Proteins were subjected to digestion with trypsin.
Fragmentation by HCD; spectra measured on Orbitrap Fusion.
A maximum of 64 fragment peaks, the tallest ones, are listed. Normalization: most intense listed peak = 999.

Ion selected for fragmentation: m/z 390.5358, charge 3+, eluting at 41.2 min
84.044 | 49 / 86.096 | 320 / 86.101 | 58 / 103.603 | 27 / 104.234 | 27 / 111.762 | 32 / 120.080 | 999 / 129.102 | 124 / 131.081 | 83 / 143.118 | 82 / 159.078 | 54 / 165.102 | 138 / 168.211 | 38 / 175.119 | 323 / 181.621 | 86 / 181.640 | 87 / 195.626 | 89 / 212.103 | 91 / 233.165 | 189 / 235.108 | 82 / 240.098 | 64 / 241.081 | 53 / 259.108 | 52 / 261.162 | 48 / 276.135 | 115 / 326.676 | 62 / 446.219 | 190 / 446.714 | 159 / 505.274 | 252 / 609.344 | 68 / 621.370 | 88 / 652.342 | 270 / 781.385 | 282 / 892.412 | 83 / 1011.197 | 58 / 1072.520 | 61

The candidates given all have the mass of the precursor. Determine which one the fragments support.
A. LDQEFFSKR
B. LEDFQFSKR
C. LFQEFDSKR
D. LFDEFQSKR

Answer: C

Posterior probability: 0.99
Interpreted peaks: imm(E-H2O) = 84.044, imm(L/I) = 86.096, imm(F) = 120.080, y1 = 175.119, y3²⁺ = 195.626, a2 = 233.165, b2 = 261.162, int FQ = 276.135, y5²⁺ = 326.676, y7-H2O²⁺ = 446.219, y7-NH3²⁺ = 446.714, y4 = 505.274, y5 = 652.342, y6 = 781.385, y7-NH3 = 892.412